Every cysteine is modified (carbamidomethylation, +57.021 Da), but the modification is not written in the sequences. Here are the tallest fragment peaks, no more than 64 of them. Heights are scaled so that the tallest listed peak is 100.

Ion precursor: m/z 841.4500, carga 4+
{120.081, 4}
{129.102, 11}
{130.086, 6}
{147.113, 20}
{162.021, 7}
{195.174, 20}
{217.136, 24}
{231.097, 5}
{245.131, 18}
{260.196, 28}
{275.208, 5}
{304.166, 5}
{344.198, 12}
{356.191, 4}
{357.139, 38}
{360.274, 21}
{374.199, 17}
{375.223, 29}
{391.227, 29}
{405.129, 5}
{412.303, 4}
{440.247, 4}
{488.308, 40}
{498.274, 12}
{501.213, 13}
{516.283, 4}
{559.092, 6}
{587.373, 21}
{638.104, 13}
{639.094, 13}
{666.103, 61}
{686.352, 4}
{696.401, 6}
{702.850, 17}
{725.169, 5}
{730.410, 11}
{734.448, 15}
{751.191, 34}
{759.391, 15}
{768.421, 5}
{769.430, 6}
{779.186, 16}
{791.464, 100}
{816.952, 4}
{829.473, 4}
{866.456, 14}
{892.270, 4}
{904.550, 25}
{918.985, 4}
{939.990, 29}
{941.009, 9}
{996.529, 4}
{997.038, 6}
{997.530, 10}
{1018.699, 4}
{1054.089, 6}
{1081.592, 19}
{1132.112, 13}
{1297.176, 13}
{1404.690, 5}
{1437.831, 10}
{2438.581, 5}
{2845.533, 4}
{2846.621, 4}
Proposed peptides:
1. MLVTAVGVNSQTGIIFTLLGAGGEEEEKKDKK, 90%
Theoretical neutral mass: 3361.7803 Da | Precursor error: -2.8 ppm | Matched intensity: 26% | Bonds covered: 12 of 31 | Taxon: Homo sapiens
Peak annotations:
{120.081, 4} [imm F]
{129.102, 11} [y1-H2O]
{130.086, 6} [y1-NH3]
{147.113, 20} [y1]
{162.021, 7} [?]
{195.174, 20} [?]
{217.136, 24} [a2]
{231.097, 5} [?]
{245.131, 18} [b2]
{260.196, 28} [?]
{275.208, 5} [y2]
{304.166, 5} [?]
{344.198, 12} [b3]
{356.191, 4} [?]
{357.139, 38} [?]
{360.274, 21} [?]
{374.199, 17} [?]
{375.223, 29} [?]
{391.227, 29} [?]
{405.129, 5} [?]
{412.303, 4} [?]
{440.247, 4} [?]
{488.308, 40} [?]
{498.274, 12} [b5-H2O]
{501.213, 13} [?]
{516.283, 4} [b5]
{559.092, 6} [?]
{587.373, 21} [?]
{638.104, 13} [?]
{639.094, 13} [?]
{666.103, 61} [?]
{686.352, 4} [?]
{696.401, 6} [?]
{702.850, 17} [y13++]
{725.169, 5} [?]
{730.410, 11} [?]
{734.448, 15} [?]
{751.191, 34} [?]
{759.391, 15} [y14++]
{768.421, 5} [?]
{769.430, 6} [?]
{779.186, 16} [?]
{791.464, 100} [?]
{816.952, 4} [?]
{829.473, 4} [?]
{866.456, 14} [y16++]
{892.270, 4} [?]
{904.550, 25} [?]
{918.985, 4} [?]
{939.990, 29} [y17++]
{941.009, 9} [?]
{996.529, 4} [y18++]
{997.038, 6} [y18++ M+1]
{997.530, 10} [?]
{1018.699, 4} [?]
{1054.089, 6} [?]
{1081.592, 19} [y20++]
{1132.112, 13} [y21++]
{1297.176, 13} [?]
{1404.690, 5} [y13]
{1437.831, 10} [?]
{2438.581, 5} [?]
{2845.533, 4} [?]
{2846.621, 4} [?]

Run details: The sample comes from Homo sapiens. The digestion used trypsin. Which fragmentation method? HCD.